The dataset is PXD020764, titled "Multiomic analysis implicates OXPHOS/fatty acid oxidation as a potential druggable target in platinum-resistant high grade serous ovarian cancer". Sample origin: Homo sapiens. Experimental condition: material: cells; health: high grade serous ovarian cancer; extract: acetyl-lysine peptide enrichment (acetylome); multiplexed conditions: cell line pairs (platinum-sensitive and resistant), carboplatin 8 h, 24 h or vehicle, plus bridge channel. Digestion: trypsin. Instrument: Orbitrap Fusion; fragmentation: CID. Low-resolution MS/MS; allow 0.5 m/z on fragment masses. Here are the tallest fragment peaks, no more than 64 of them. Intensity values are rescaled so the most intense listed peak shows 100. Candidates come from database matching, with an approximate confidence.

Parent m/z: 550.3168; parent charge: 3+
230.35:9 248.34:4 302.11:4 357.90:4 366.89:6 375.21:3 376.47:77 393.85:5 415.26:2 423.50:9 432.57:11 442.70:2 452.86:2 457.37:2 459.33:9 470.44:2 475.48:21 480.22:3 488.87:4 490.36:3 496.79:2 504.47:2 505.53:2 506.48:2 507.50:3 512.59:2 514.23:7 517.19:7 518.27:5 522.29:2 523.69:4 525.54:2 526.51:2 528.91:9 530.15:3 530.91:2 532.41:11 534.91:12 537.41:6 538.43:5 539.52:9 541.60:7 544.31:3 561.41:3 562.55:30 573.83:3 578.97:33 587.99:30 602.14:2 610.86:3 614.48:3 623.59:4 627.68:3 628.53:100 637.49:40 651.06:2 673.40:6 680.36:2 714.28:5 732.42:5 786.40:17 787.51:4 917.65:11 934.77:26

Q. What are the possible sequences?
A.
  [+229.1629]-DQEALMK[+42.0106]SVK[+229.1629] - 99%

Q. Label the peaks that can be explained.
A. y1 376.47, b5++ 393.85, y5-H2O++ 423.50, y5++ 432.57, b6++ 459.33, y2 475.48, y3 562.55, b8-H2O++ 578.97, b8++ 587.99, b9-H2O++ 628.53, b9++ 637.49, b4 673.40, b5 786.40, b5 isotope 787.51, b6 917.65

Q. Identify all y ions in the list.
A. y1, y2, y3 and y5.